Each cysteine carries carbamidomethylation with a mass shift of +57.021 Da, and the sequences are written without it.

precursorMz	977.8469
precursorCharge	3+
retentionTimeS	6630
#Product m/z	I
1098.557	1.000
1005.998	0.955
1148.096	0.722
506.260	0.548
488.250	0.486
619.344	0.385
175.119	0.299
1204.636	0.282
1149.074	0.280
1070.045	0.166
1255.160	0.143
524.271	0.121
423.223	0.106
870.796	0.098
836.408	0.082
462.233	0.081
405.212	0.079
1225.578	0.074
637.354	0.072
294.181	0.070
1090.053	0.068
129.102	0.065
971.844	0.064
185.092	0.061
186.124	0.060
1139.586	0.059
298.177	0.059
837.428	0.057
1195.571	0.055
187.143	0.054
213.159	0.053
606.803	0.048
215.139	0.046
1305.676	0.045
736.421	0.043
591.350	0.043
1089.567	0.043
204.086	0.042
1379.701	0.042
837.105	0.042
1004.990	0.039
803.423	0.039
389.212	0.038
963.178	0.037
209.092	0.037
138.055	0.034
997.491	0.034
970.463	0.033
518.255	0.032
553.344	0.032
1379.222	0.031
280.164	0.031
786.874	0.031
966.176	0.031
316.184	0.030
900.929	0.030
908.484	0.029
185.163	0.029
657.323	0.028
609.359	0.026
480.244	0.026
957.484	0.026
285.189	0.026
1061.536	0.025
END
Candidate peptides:
  [Gln->pyro-Glu]-QPITTIVGKPIEVQMTPQPSREEVDR (prob. 99%)
Modifications: cyclisation to pyroglutamate on the N-terminus; Chemical formula: C127H211N35O42S; Monoisotopic mass: 2930.5172 Da; Share of listed intensity explained: 79%; Cleavages seen: 17 of 25; Protein match: 2-acylglycerol O-acyltransferase 2 (Mogat2, Q80W94); Order taken from the database: Q1-P2, Q14-M15, P17-E22, V24-D25
Peak identities: {"175.119": "y1", "389.212": "y3", "518.255": "y4", "606.803": "y10^2+", "657.323": "y11^2+", "786.874": "y13^2+", "836.408": "y14^2+", "900.929": "y15^2+", "957.484": "y16^2+", "1005.998": "y17^2+", "1070.045": "y18^2+", "1098.557": "y19^2+", "1148.096": "y20^2+", "1204.636": "y21^2+", "1255.160": "y22^2+", "1305.676": "y23^2+", "908.484": "y24^3+", "209.092": "b2", "423.223": "b4", "524.271": "b5", "637.354": "b6", "736.421": "b7", "1379.222": "b25^2+", "970.463": "y8-17", "1195.571": "y10-17", "997.491": "y17-17^2+", "1061.536": "y18-17^2+", "1090.053": "y19-17^2+", "1139.586": "y20-17^2+", "405.212": "b4-18", "506.260": "b5-18", "619.344": "b6-18", "294.181": "a3", "609.359": "a6", "971.844": "prec-18^3+", "185.092": "internal-PS", "185.163": "internal-IV-28", "186.124": "internal-GK", "187.143": "internal-IT-28", "213.159": "internal-IV", "215.139": "internal-IT", "285.189": "internal-VGK", "298.177": "internal-ITT-18", "316.184": "internal-ITT"}

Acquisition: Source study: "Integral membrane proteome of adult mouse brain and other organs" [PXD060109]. Sampled organism(s): Mus musculus. Experimental condition: genotype: wild type; material: intestine; extract: integral membrane fraction (carbonate-extracted); time: adult. The proteins underwent trypsin digestion.